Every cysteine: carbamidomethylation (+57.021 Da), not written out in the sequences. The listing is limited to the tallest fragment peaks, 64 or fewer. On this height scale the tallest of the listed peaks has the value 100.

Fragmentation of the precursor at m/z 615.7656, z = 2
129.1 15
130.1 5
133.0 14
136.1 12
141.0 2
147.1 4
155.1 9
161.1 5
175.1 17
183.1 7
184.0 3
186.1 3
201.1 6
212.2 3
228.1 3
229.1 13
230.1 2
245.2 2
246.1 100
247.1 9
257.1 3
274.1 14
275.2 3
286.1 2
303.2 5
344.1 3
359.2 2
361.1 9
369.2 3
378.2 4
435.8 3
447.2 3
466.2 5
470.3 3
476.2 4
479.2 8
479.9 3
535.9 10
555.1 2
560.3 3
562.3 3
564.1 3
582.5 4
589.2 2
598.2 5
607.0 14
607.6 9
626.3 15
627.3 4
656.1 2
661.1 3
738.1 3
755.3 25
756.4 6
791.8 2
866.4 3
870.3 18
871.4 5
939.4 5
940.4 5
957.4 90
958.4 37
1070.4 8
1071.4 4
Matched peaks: y(1) +R = 175.1 | y(2) +K = 303.2 | y(3) +Y = 466.2 | y(4) +C = 626.3 | y(5) +E = 755.3 | y(5)^2 = 378.2 | y(6) +D = 870.3 | y(7) +S = 957.4 | y(7)^2 = 479.2 | y(8) +L = 1070.4 | y(8)^2 = 535.9 | b(2) +CL = 274.1 | b(3) +S = 361.1 | b(4) +D = 476.2 | y(2)-NH3 = 286.1 | y(7)-H2O = 939.4 | y(7)-NH3 = 940.4 | a(1) = 133.0 | a(2) = 246.1 | precursor-H2O^2 = 607.0 | Imm-Y = 136.1 | y(4)+i = 627.3 | y(5)+i = 756.4 | y(6)+i = 871.4 | y(7)+i = 958.4 | y(8)+i = 1071.4
Peptide: CLSDECYKR - 99%
Chemical formula: C49H79N15O18S2
Theoretical neutral mass: 1229.5169 Da
Explained intensity: 73%

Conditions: Sampled organism(s): Plasmodium berghei anka. Fragment masses are of low resolution, good to about 0.5 m/z.